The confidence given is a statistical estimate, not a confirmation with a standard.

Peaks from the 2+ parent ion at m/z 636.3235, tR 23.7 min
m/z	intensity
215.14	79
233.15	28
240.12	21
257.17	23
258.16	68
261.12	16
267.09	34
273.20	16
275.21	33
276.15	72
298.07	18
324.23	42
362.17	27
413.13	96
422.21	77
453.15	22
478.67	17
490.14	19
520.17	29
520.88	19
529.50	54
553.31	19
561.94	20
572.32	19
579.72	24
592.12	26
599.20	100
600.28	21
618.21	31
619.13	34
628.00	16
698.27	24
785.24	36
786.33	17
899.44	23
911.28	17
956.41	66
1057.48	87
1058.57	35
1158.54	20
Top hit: LTTGNSVWHEK
How sure: 0.99
Modifications: none | Mass error: +1.5 ppm | Intensity explained: 57% | Taxon: Bacillus subtilis
Fragment annotation:
276.15,y2
413.13,y3
599.20,y4
698.27,y5
785.24,y6
899.44,y7
956.41,y8
478.67,y8 2+
1057.48,y9
529.50,y9 2+
1158.54,y10
579.72,y10 2+
215.14,b2
520.17,y9-H2O 2+
298.07,b3-H2O
600.28,y4 M+1
786.33,y6 M+1
1058.57,y9 M+1

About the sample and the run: The sample was prepared from Bacillus subtilis subsp. subtilis NCIB 3610 = ATCC 6051 = DSM 10. Sample conditions: strain: NCIB 3610; material: pellicle biofilm cells; time: 28 h. The sample was digested using trypsin. Fragmentation method: HCD. Fragment m/z values are accurate only to about 0.5.